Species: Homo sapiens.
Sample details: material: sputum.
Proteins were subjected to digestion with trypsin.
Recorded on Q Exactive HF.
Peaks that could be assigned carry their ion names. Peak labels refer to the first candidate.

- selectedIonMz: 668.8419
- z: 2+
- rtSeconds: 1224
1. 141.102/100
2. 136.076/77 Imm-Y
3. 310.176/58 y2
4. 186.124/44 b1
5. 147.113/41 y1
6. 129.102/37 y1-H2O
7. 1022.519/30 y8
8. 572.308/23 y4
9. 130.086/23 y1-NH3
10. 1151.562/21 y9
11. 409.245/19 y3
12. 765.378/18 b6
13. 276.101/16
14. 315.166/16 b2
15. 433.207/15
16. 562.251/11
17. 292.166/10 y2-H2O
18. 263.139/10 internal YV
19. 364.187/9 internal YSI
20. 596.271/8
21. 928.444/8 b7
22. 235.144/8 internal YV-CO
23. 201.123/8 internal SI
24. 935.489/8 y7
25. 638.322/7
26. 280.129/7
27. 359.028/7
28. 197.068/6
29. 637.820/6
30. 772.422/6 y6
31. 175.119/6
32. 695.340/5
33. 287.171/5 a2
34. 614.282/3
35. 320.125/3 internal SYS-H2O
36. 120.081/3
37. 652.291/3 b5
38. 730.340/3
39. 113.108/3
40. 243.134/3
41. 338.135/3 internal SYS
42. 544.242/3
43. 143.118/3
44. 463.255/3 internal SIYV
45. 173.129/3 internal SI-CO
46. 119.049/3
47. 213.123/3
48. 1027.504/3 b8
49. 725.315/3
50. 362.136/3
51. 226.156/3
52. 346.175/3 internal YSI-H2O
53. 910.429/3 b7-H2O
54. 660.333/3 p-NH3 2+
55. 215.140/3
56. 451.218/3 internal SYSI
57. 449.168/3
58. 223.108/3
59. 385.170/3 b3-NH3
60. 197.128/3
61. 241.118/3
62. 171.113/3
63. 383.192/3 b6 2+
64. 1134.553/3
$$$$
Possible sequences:
* [Carbamidomethyl]-KESYSIYVYK [0.80]
* K[Carbamidomethyl]ESYSIYVYK [0.10]
Measured neutral mass: 1335.669 Da